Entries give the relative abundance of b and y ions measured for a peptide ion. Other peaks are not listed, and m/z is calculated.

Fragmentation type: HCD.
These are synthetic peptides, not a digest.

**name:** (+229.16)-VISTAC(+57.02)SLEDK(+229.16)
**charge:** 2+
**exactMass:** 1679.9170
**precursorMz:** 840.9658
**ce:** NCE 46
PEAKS
329.2386 [100] (b1)
376.2757 [47] (y1)
442.3227 [34] (b2)
529.3547 [25] (b3)
491.3027 [12] (y2)
630.4024 [12] (b4)
701.4395 [8] (b5)
620.3453 [7] (y3)
861.4702 [6] (b6)
733.4293 [4] (y4)
820.4614 [3] (y5)
948.5022 [2] (b7)
980.4920 [2] (y6)
1051.5292 [1] (y7)

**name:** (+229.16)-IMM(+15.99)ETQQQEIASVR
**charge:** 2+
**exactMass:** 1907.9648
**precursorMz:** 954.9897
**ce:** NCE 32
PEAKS
343.2543 [100] (b1)
474.2948 [53] (b2)
175.1190 [50] (y1)
545.3406 [34] (y5)
1159.6066 [34] (y10)
1288.6492 [25] (y11)
432.2565 [22] (y4)
1058.5588 [22] (y9)
361.2194 [16] (y3)
802.4418 [16] (y7)
930.5003 [16] (y8)
979.4790 [16] (b6)
750.3727 [12] (b4)
621.3301 [9] (b3)
674.3832 [9] (y6)
851.4204 [9] (b5)
1107.5376 [9] (b7)
1364.6388 [9] (b9)
1566.7251 [9] (y13)
274.1874 [6] (y2)
1435.6846 [6] (y12)
1235.5962 [3] (b8)
1477.7228 [3] (b10)
1548.7599 [3] (b11)

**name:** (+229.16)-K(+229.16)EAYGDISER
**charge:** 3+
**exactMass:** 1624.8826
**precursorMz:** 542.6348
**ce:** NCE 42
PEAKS
561.8134 [100] (b6++)
504.2776 [44] (y4)
175.1190 [42] (y1)
358.7390 [23] (b2++)
394.2575 [12] (b3++)
618.3555 [9] (b7++)
475.7892 [7] (b4++)
676.3260 [7] (y6)
661.8715 [6] (b8++)
726.3928 [6] (b9++)
910.4265 [6] (y8)
294.2177 [4] (b1++)
391.1936 [4] (y3)
839.3893 [4] (y7)
1039.4691 [4] (y9)
304.1616 [2] (y2)
587.4281 [1] (b1)
716.4707 [1] (b2)
1122.6195 [1] (b6)

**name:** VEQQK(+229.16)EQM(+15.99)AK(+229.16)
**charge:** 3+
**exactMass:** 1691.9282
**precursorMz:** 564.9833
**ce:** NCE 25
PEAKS
594.3483 [100] (y3)
447.3128 [94] (y2)
604.8573 [94] (y6++)
550.3009 [56] (b7++)
376.2757 [50] (y1)
486.2716 [50] (b6++)
623.8186 [50] (b8++)
668.8866 [50] (y7++)
722.4068 [50] (y4)
732.9159 [50] (y8++)
421.7503 [44] (b5++)
229.1183 [31] (b2)
851.4494 [31] (y5)
357.1768 [25] (b3)
361.7071 [25] (y4++)
971.5359 [25] (b6)
485.2354 [12] (b4)
797.4372 [12] (y9++)
842.4933 [12] (b5)
659.3372 [6] (b9++)

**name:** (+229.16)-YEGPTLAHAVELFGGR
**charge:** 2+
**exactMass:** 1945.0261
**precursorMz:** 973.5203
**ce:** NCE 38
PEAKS
522.2761 [100] (b2)
961.5192 [77] (b7)
585.3113 [73] (b9++)
393.2336 [71] (b1)
1424.7645 [64] (y14)
549.3143 [62] (y5)
699.3668 [57] (b11++)
777.3980 [57] (b5)
549.7927 [55] (b8++)
985.5214 [44] (y9)
1056.5585 [40] (y10)
579.2976 [39] (b3)
848.4625 [39] (y8)
890.4821 [34] (b6)
634.8455 [33] (b10++)
1367.7430 [29] (y13)
1169.6152 [27] (b9)
1553.8070 [27] (y15)
1098.5781 [23] (b8)
175.1190 [22] (y1)
678.3569 [21] (y6)
436.2303 [19] (y4)
755.9088 [17] (b12++)
289.1619 [16] (y3)
1397.7262 [10] (b11)
1268.6836 [9] (b10)
676.3503 [8] (b4)
1270.6902 [7] (y12)
232.1404 [5] (y2)
829.4430 [5] (b13++)
1771.9216 [5] (b15)
493.2643 [4] (y9++)
886.4645 [3] (b15++)

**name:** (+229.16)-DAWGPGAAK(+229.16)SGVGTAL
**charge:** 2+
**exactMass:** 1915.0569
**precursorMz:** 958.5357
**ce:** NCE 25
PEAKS
892.9884 [100] (b15++)
778.4353 [87] (b12++)
602.3136 [65] (b3)
857.4698 [64] (b14++)
345.1971 [56] (b1)
659.3350 [46] (b4)
416.2343 [39] (b2)
806.9460 [30] (b13++)
656.8743 [27] (b9++)
1314.7579 [26] (y13)
700.3903 [21] (b10++)
1257.7365 [19] (y12)
884.4464 [18] (b7)
728.9011 [16] (b11++)
961.5880 [11] (y8)
1032.6251 [11] (y9)
955.4835 [10] (b8)
1571.8743 [8] (y15)
629.3718 [7] (y12++)
604.3301 [6] (y7)
657.8826 [6] (y13++)
1500.8372 [6] (y14)
750.9222 [5] (y14++)
813.4092 [5] (b6)
786.4408 [4] (y15++)
1103.6622 [3] (y10)
1312.7413 [3] (b9)
361.2082 [2] (y4)
517.2980 [2] (y6)
756.3878 [2] (b5)
1160.6836 [2] (y11)
460.2766 [1] (y5)

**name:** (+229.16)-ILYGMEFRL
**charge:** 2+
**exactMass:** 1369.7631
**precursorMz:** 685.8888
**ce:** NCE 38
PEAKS
343.2543 [100] (b1)
435.2714 [76] (y3)
456.3383 [59] (b2)
676.4232 [53] (b4)
936.5062 [51] (b6)
1028.5233 [42] (y8)
915.4393 [36] (y7)
807.4636 [33] (b5)
619.4017 [25] (b3)
752.3760 [15] (y6)
1083.5746 [8] (b7)
288.2030 [7] (y2)
132.1019 [4] (y1)
695.3545 [3] (y5)
564.3140 [2] (y4)

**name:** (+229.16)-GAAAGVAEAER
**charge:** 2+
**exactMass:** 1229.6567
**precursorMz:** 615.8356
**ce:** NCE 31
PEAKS
175.1190 [100] (y1)
375.1987 [82] (y3)
856.4726 [79] (b8)
656.3929 [64] (b6)
1056.5522 [54] (b10)
727.4300 [46] (b7)
500.3030 [30] (b4)
873.4424 [28] (y9)
358.2288 [27] (b2)
429.2659 [26] (b3)
557.3245 [24] (b5)
802.4053 [22] (y8)
927.5097 [22] (b9)
731.3682 [18] (y7)
287.1917 [12] (b1)
944.4796 [12] (y10)
575.2784 [10] (y5)
504.2412 [5] (y4)

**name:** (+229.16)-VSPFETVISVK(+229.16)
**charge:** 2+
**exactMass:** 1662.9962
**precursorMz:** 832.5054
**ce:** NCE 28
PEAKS
416.2707 [100] (b2)
329.2386 [96] (b1)
376.2757 [68] (y1)
562.3762 [53] (y3)
675.4603 [33] (y4)
1248.7401 [33] (y9)
1335.7721 [30] (y10)
875.5764 [25] (y6)
789.4344 [23] (b5)
475.3441 [20] (y2)
989.5505 [19] (b7)
1102.6345 [18] (b8)
774.5287 [14] (y5)
890.4821 [14] (b6)
660.3918 [11] (b4)
1004.6190 [7] (y7)
1189.6666 [7] (b9)
668.3897 [5] (y10++)
1288.7350 [5] (b10)

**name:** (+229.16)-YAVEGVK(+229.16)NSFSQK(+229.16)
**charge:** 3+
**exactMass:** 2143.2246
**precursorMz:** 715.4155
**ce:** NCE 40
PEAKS
376.2757 [100] (y1)
464.2707 [96] (b2)
393.2336 [90] (b1)
749.4031 [65] (b5)
591.3663 [64] (y3)
563.3391 [62] (b3)
692.3817 [57] (b4)
939.5097 [54] (y6)
825.4668 [40] (y5)
726.9324 [36] (y9++)
738.4348 [34] (y4)
848.4716 [32] (b6)
876.5065 [32] (y12++)
504.3343 [30] (y2)
1296.7676 [26] (y7)
660.3898 [24] (b8++)
791.4537 [24] (y10++)
703.9058 [15] (b9++)
840.9879 [15] (y11++)
603.3683 [12] (b7++)
648.8875 [12] (y7++)
777.4401 [12] (b10++)
884.9854 [11] (b12++)
698.4216 [10] (y8++)
820.9561 [9] (b11++)
1205.7294 [6] (b7)
1452.8575 [6] (y9)